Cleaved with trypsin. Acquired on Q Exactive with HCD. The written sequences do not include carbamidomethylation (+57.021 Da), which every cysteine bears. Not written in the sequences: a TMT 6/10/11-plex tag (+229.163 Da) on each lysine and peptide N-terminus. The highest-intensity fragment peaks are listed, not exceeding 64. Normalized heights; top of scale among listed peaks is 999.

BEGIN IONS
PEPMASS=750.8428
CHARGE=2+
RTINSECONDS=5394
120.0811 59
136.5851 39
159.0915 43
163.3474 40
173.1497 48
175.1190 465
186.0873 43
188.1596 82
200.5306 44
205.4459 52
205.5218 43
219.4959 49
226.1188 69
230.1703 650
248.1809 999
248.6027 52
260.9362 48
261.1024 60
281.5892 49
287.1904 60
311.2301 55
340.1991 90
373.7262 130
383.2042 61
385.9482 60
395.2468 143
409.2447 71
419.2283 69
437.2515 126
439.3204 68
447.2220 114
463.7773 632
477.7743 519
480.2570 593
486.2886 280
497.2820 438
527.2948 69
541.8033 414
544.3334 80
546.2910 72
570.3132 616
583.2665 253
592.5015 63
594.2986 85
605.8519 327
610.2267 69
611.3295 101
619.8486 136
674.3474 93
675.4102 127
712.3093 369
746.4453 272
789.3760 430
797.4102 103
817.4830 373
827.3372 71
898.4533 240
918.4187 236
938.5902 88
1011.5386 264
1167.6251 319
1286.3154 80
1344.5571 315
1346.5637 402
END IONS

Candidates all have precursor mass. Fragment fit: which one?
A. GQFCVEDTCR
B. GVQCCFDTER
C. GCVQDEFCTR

C, i.e. GCVQDEFCTR. A count of matched b and y ions gives 2 for A, 4 for B and 10 for C.

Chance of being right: 0.99
Ion assignments:
immonium F 120.0811
y1 175.1190
intact tag 230.1703
b1 287.1904
a2 419.2283
b2 447.2220
b3 546.2910
y4 583.2665
b4 674.3474
y5 712.3093
b5 789.3760
y6 827.3372
b6 918.4187